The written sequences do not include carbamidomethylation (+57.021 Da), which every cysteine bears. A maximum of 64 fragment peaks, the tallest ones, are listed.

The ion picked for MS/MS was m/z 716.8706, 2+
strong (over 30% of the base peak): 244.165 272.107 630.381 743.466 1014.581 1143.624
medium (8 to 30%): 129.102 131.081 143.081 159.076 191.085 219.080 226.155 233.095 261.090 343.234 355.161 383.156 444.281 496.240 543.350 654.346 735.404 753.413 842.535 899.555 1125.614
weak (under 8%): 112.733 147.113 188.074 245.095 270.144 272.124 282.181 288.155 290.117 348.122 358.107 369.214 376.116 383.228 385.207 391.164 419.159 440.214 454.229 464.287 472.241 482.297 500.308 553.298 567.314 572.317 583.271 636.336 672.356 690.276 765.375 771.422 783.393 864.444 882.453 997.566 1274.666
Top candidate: ASMEN(+0.98)GVLSVTVPK [99%]
Molecular formula: C61H105N15O22S
Calculated monoisotopic mass: 1431.7279 Da
Share of listed intensity explained: 76%
Backbone bonds with an ion: 12 of 13
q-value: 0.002
Measured neutral mass: 1431.727 Da
Residues the ladder does not order: A1-S2
Fragment assignments:
147.113: y1+
244.165: y2+
343.234: y3+
444.281: y4+
543.350: y5+
630.381: y6+
743.466: y7+
842.535: y8+
899.555: y9+
1014.581: y10+
1143.624: y11+
572.317: y11++
1274.666: y12+
159.076: b2+
290.117: b3+
419.159: b4+
690.276: b7+
129.102: y1-H2O+
226.155: y2-H2O+
1125.614: y11-H2O+
272.107: b3-H2O+
131.081: a2+
391.164: a4+
191.085: internal SM-CO
219.080: internal SM
233.095: internal ME-CO
261.090: internal ME
270.144: internal SVT-H2O
272.124: internal N(+0.98)GV
288.155: internal SVT
348.122: internal SME
358.107: internal MEN(+0.98)-H2O
376.116: internal MEN(+0.98)
385.207: internal N(+0.98)GVL

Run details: Experimental condition: organism: Brassica napus; material: rapeseed protein isolate; extract: alkaline extraction, acid precipitation, soluble at pH 7.2, ultrafiltration 3 kDa. The sample was digested using trypsin. Spectra were recorded on Orbitrap Exploris 480 using HCD fragmentation.